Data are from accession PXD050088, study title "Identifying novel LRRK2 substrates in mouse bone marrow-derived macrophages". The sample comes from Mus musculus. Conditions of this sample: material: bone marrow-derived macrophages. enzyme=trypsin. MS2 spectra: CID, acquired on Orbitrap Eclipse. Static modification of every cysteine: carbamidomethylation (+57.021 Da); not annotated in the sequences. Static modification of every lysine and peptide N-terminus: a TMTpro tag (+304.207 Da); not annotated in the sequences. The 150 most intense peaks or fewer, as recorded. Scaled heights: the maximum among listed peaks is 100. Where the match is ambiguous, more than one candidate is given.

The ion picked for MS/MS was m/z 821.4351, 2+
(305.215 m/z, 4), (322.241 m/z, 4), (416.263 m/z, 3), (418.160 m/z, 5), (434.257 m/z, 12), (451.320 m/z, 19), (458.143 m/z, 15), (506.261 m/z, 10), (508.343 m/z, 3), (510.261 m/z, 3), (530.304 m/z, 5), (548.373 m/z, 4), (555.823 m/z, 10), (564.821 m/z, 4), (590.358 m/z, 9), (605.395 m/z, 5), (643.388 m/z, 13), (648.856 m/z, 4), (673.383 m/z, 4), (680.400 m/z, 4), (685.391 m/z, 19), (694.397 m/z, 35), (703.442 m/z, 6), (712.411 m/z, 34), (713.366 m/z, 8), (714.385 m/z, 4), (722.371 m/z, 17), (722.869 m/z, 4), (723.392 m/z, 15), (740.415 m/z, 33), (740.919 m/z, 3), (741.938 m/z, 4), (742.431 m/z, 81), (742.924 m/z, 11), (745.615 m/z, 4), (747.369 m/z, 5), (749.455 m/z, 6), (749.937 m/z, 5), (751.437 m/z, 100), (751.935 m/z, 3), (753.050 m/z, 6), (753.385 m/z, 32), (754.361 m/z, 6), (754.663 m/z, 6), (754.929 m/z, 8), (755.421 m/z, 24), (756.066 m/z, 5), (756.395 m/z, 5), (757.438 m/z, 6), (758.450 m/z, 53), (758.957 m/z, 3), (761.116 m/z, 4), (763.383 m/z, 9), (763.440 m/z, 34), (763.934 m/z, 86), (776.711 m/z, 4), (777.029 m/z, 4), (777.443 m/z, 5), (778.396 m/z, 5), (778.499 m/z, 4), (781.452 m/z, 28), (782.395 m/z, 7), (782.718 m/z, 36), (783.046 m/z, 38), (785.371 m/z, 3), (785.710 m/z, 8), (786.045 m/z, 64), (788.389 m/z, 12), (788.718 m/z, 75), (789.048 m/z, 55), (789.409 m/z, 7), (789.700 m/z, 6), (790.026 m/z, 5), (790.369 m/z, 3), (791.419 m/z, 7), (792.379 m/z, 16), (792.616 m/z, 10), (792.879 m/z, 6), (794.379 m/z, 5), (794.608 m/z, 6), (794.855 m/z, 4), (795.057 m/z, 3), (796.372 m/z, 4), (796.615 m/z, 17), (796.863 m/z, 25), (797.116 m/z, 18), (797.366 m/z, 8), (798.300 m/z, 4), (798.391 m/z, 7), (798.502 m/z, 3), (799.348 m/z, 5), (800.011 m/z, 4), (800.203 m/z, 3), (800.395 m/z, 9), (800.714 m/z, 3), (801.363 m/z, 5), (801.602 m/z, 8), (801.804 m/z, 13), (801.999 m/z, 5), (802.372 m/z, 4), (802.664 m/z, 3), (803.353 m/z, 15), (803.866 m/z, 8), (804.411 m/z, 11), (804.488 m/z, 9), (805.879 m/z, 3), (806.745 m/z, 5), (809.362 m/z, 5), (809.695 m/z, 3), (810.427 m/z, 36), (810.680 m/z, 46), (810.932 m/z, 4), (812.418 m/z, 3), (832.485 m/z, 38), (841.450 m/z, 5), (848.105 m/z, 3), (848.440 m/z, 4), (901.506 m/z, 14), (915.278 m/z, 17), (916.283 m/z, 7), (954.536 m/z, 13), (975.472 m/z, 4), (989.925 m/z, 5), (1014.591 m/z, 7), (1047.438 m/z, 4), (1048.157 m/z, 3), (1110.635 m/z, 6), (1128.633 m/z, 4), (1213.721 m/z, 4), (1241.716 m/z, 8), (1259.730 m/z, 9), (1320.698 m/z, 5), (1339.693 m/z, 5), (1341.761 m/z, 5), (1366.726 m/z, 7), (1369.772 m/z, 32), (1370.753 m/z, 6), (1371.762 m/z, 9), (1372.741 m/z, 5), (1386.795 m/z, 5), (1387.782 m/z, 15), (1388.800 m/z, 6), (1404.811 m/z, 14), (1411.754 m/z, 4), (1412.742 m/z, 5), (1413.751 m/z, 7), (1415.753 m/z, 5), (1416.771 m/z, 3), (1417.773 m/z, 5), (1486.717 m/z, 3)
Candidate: ERLES(ph)LNIQR
P(correct): 99%
Modified residues: phosphorylation on S5; Chemical formula: C60[13C]7H118N19[15N]2O24P; Precursor mass error: -0.9 ppm; Explained intensity: 15%; Cleavages seen: 8 of 9; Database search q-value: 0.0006; Source protein: Eukaryotic translation initiation factor 3 subunit A (Eif3a, P23116); Position in protein: 580-589; Species: Mus musculus; Measured neutral mass: 1640.856 Da
Interpreted peaks:
* 832.485 = b4
* 712.411 = y6-H3PO4
* 1369.772 = b9-H3PO4
* 685.391 = b9-H3PO4 2+
* 792.379 = y6-H2O
* 901.506 = b5-H3PO4
* 954.536 = y8-H3PO4
* 643.388 = y5
* 434.257 = b1
* 555.823 = y9-H3PO4 2+
* 804.488 = a4
* 590.358 = b2
* 1241.716 = b8-H3PO4
* 1014.591 = b6-H3PO4
* 1110.635 = y9-H3PO4
* 703.442 = b3
* 530.304 = y4
* 841.450 = y7-H3PO4
* 1339.693 = b8
* 1128.633 = b7-H3PO4
* 305.215 = intact tag
* 564.821 = b7-H3PO4 2+
* 416.263 = y3